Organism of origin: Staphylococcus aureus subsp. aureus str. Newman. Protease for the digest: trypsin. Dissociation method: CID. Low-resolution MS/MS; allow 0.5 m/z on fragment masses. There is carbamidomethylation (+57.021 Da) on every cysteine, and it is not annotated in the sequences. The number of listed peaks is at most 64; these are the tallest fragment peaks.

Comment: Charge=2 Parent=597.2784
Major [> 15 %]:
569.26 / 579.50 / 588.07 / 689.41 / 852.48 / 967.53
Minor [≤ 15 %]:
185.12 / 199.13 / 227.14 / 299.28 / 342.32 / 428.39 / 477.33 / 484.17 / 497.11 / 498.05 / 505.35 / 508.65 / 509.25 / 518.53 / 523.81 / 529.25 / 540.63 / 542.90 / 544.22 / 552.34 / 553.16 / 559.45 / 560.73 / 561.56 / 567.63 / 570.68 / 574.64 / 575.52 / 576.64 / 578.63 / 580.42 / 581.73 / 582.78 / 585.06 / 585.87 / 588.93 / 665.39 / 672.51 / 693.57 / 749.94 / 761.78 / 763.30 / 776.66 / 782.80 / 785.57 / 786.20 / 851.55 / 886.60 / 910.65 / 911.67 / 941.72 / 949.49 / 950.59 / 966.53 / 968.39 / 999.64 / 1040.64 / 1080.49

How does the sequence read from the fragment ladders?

The precursor at m/z 597.2784, charge 2+, has a neutral mass of 1192.542 Da.

The y series goes from the C-terminus, and its starting value is water plus a proton (19.018):
y 299.28: +280.26 = an open gap
y 428.39: +129.11 = E
y 529.25: +100.86 = T
y 689.41: +160.16 = C(+57.02)
y 852.48: +163.07 = Y
y 967.53: +115.05 = D
y 1080.49: +112.96 = L/I
Remainder from the last y ion to MH+: 113.06 = L/I

b ions, from the N-terminus, starting at a proton (1.007):
b2 227.14: +226.13 = a mass that would fit E + P, or L/I + L/I
b3 342.32: +115.18 = D
b4 505.35: +163.03 = Y
b5 665.39: +160.04 = C(+57.02)

That gives LLDYCTE(280.26 Da); these steps do not settle the rest. Leu and Ile weigh the same, so both are written L.

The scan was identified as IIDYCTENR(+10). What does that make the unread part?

The gap of 280.26 is NR(+10), calculated 280.152.
Peptide mass: 1192.542 Da (calculated).

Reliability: 99%
Fragment annotation:
199.13,a2
227.14,b2
299.28,y2
342.32,b3
428.39,y3
477.33,a4
505.35,b4
529.25,y4
588.07,precursor-H2O(2+)
665.39,b5
689.41,y5
852.48,y6
949.49,y7-H2O
950.59,y7-H2O+i
967.53,y7
968.39,y7+i
1080.49,y8